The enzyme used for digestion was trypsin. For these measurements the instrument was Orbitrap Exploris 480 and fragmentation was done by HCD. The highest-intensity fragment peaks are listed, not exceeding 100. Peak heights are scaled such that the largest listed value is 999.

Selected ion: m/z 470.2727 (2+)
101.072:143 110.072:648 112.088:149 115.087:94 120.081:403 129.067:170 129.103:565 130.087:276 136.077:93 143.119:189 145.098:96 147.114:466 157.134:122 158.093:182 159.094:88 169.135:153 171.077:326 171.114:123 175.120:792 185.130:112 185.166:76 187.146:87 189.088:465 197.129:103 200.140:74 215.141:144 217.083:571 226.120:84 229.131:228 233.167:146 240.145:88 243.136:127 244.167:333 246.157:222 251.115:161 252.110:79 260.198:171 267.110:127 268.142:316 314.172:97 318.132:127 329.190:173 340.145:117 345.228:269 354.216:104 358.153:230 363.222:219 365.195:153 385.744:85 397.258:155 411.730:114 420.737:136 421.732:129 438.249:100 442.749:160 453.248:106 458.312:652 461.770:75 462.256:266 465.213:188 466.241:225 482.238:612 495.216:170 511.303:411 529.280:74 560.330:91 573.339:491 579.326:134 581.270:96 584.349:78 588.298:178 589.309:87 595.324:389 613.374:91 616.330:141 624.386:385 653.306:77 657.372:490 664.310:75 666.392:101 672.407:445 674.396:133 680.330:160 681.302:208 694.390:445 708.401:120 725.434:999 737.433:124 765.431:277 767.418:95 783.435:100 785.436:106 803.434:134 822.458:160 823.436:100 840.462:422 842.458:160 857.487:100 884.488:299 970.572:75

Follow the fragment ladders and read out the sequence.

Precursor (2+) at m/z 470.2727: neutral mass 938.531 Da.

Beginning at water plus a proton (19.018), read the y ions from the C-terminus:
y1 175.120: +156.102 = R
y2 246.157: +71.037 = A
y3 345.228: +99.071 = V
y4 458.312: +113.084 = L/I
y5 573.339: +115.027 = D
y6 672.407: +99.068 = V
Delta mass, final y ion to intact peptide (MH+): 267.13 = a stretch that the mass alone does not identify

b series from the N-terminal end, starting value H+ (1.007):
b? 268.142: +267.135 = a stretch that the mass alone does not identify
b? 482.238: +214.096 = possibly D + V (order not shown)
b? 595.324: +113.086 = L/I
b? 694.390: +99.066 = V
b? 765.431: +71.041 = A
Difference between MH+ less water and the last b ion: 156.10 = R

The steps fix <gap 267.135>VDLVAR, where a mass stands for residues that they leave open. L is written for L/I.

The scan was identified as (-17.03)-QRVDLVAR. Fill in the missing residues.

Gap 267.135 -> (-17.03)-QR (267.133)
Peptide mass: 938.530 Da (calculated).

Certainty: 99%
Interpreted peaks: 101.072 (immonium Q), 112.088 (immonium R-NH3), 158.093 (y1-NH3), 175.120 (y1), 229.131 (y2-NH3), 240.145 (a2), 246.157 (y2), 251.115 (b2-NH3), 268.142 (b2), 345.228 (y3), 458.312 (y4), 465.213 (b4-NH3), 482.238 (b4), 573.339 (y5), 595.324 (b5), 672.407 (y6), 694.390 (b6), 737.433 (a7), 765.431 (b7)